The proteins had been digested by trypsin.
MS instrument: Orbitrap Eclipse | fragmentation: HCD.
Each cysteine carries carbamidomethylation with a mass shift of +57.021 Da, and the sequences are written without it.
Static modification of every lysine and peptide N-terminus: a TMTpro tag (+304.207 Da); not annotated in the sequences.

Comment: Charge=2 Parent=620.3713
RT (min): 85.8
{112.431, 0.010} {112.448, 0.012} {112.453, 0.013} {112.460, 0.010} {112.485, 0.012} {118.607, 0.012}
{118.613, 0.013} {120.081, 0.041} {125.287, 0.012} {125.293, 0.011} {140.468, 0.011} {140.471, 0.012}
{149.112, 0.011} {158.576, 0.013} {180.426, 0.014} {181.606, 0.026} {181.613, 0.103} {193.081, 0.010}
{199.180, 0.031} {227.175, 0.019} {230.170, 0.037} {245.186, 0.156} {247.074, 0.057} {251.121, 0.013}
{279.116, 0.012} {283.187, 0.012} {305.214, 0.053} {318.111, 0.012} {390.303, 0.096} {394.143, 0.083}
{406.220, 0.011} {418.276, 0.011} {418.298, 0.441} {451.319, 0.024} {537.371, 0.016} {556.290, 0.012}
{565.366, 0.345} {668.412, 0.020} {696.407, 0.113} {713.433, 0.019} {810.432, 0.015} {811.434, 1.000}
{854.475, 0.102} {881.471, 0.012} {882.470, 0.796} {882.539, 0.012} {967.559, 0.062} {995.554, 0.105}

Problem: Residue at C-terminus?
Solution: L/I, that is, leucine or isoleucine.

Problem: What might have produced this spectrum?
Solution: {"IFMDAILL": "99%"}

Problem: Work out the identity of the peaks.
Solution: y2 = 245.19, b1 = 418.30, b2 = 565.37, b3 = 696.41, b4 = 811.43, b5 = 882.47, b6 = 995.55, y2-H2O = 227.18, a1 = 390.30, a2 = 537.37, a3 = 668.41, a5 = 854.48, a6 = 967.56, int. MD = 247.07, int. FM-CO = 251.12, int. FM = 279.12, int. MDA = 318.11, int. FMD = 394.14, F immonium = 120.08, whole tag = 305.21

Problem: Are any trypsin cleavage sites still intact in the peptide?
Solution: No, none.